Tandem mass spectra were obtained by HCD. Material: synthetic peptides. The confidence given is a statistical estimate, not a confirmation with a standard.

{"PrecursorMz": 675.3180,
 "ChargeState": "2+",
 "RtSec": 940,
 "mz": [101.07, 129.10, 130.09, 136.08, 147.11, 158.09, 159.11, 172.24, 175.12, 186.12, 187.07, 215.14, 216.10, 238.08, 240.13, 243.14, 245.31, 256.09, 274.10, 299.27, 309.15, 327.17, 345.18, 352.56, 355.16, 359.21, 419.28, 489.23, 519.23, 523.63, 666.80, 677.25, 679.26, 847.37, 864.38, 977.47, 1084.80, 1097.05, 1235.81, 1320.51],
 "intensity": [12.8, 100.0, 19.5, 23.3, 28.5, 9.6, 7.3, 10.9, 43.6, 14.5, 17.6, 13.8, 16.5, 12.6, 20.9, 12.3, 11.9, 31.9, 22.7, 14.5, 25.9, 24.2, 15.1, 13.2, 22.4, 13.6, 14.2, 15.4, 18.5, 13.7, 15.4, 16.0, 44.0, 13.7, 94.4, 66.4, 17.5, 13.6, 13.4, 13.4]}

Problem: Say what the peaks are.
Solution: 175.12 (y1 +R); 359.21 (y3 +PS); 519.23 (y4 +C(+57.02)); 679.26 (y5 +C(+57.02)); 864.38 (y7 +GK); 977.47 (y8 +I); 489.23 (y8 2+); 187.07 (b2 +EG); 274.10 (b3 +S); 158.09 (y1-NH3); 256.09 (b3-H2O); 355.16 (b4-H2O); 666.80 (p-NH3 2+); 186.12 (internal-GK)

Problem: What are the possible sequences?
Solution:
1. EGSVIGKC(+57.02)C(+57.02)PSR - 0.99

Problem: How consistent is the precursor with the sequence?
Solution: The calculated m/z comes out at 675.3187, for an error of -1.0 ppm.

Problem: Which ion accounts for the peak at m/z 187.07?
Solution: Peak m/z 187.07 -> b2: the first 2 residues (EG), charge 1+.

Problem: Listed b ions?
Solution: b2 and b3.

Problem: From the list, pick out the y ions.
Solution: y1, y3, y4, y5, y7 and y8.